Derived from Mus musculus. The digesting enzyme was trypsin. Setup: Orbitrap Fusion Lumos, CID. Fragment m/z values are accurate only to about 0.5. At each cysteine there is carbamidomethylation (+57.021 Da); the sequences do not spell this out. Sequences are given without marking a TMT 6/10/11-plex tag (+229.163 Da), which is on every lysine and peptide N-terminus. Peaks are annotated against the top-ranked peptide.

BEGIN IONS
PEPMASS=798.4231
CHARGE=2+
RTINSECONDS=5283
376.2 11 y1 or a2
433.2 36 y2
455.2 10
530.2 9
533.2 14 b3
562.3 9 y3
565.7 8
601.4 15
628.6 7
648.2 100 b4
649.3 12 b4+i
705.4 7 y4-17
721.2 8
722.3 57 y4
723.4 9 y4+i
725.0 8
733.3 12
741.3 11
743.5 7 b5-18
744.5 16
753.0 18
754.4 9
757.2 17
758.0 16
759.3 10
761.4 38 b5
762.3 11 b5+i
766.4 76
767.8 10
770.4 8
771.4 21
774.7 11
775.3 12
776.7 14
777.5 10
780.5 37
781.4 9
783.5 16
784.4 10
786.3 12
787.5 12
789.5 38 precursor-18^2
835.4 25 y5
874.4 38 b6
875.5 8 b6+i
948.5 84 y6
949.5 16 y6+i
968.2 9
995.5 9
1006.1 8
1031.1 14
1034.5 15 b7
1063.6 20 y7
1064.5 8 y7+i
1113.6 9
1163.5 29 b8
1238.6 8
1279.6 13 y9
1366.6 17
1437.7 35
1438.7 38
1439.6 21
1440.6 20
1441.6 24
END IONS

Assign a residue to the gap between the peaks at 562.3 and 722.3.
The spacing comes out at 160.0. That corresponds to cysteine (C) with carbamidomethylation, residue mass 160.0.

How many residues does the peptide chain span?
10 amino acid residues.

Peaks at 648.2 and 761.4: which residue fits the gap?
Taking the difference yields 113.2, in agreement with leucine or isoleucine (L/I), residue mass 113.1.

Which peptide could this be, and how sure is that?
{"SSEDLICEGK": 0.99}

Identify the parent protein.
Metallo-beta-lactamase domain-containing protein 1 (Mblac1, Q8BWY4), residues 248 to 257.

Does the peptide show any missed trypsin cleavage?
No.

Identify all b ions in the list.
b3, b4, b5, b6, b7 and b8.

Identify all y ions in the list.
y2, y3, y4, y5, y6, y7 and y9.